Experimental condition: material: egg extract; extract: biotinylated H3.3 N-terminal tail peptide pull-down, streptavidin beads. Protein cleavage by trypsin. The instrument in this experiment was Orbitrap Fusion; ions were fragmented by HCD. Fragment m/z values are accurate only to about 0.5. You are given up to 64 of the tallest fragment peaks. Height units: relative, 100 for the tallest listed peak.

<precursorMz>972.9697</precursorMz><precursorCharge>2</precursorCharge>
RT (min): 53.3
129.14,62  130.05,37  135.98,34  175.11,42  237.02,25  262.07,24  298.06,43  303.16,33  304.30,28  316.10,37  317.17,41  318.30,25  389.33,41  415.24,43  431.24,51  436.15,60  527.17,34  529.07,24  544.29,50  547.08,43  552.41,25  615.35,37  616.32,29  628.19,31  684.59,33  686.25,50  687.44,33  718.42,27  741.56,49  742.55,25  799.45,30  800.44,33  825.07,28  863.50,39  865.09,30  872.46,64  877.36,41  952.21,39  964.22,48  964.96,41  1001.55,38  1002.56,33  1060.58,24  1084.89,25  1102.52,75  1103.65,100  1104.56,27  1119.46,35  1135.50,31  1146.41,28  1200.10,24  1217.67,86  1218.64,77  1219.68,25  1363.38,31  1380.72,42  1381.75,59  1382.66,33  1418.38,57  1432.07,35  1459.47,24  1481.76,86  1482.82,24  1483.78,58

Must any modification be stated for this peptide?
No reportable modification.

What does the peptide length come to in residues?
The peptide is 18 residues long.

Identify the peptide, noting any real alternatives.
SDGGFTYDTSDLAALKQR (0.99)

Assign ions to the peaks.
ion	m/z
y13	1481.76
y11	1217.67
y11 M+1	1218.64
y10	1102.52
a5	436.15
y3	431.24
y4	544.29
y13^2	741.56
prec-18^2	964.22
y1 or a2	175.11
y12	1380.72
b4	317.17
y9	1001.55
y5	615.35
immonium Y	135.98
y2	303.16
y7	799.45
b11	1146.41
y13 M+1	1482.82